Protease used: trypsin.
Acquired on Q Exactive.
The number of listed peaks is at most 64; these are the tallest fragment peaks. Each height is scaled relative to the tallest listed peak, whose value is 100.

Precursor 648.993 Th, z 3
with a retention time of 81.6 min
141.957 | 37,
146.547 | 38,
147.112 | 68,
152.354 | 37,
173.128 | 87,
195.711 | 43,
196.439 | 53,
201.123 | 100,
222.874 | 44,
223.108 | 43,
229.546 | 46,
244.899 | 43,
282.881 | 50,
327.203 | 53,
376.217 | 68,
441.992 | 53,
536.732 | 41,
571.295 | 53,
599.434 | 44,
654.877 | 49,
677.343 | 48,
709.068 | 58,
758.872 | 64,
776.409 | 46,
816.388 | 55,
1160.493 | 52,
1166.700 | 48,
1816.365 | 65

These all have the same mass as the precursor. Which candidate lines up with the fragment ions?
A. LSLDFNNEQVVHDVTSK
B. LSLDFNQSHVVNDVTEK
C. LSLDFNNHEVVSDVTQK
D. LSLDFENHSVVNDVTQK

The answer is C, LSLDFNNHEVVSDVTQK.

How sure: 0.99
Peak identities: 147.112 y1, 173.128 a2, 201.123 b2, 376.217 y3, 571.295 y10 2+, 677.343 y6, 758.872 y13 2+, 776.409 y7, 816.388 y14 2+